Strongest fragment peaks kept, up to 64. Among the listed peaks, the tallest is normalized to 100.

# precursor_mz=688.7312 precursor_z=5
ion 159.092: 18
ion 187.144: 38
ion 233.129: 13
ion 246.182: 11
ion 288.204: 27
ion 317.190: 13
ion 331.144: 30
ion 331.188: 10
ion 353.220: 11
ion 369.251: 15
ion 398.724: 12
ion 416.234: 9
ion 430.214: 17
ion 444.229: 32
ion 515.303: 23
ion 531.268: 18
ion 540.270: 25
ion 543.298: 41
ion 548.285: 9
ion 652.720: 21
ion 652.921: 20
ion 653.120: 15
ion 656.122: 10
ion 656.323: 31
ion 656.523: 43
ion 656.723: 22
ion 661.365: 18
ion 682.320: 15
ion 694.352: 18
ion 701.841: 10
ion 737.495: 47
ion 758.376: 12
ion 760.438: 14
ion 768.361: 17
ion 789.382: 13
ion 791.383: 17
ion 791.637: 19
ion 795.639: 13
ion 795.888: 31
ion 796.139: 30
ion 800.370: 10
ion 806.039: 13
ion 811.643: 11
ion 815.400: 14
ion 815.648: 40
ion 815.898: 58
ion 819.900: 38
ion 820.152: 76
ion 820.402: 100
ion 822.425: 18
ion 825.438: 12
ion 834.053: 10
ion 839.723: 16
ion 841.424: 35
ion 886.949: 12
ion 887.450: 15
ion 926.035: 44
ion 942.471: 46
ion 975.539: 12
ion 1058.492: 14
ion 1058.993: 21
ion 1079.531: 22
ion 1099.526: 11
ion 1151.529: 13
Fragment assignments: 288.204 y2, 694.352 y5, 841.424 y6, 942.471 y7, 1079.531 y8, 540.270 y8++, 701.841 y10++, 758.376 y11++, 822.425 y12++, 886.949 y13++, 1058.492 y16++, 1151.529 y17++, 806.039 y18+++, 839.723 y19+++, 656.122 y26^5, 531.268 y8-H2O++, 233.129 a2, 159.092 immonium W, 656.323 y26^5 iso1, 656.523 y26^5 iso2, 656.723 y26^5 iso3, 887.450 y13++ iso1, 1058.993 y16++ iso1
Peptide: YPIEHGIITNWD[Dehydrated]DMEKIWHHTFYNELR (tentative); else YPIEHGIITNWDD[Dehydrated]MEKIWHHTFYNELR (tentative)
Neutral mass: 3438.620 Da

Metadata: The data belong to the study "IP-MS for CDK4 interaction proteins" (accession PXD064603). Sampled organism(s): Homo sapiens. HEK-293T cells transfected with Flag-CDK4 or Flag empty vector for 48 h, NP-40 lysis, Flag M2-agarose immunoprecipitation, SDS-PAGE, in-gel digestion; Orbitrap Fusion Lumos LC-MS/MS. Experimental condition: strain: HEK-293T; material: cells; genotype: Flag-CDK4 overexpression; treatment: anti-Flag immunoprecipitation; time: 48 h after transfection; extract: Flag M2-agarose pull-down, SDS-PAGE. Digestion was done with trypsin. Data were collected with HCD fragmentation on Orbitrap Fusion Lumos.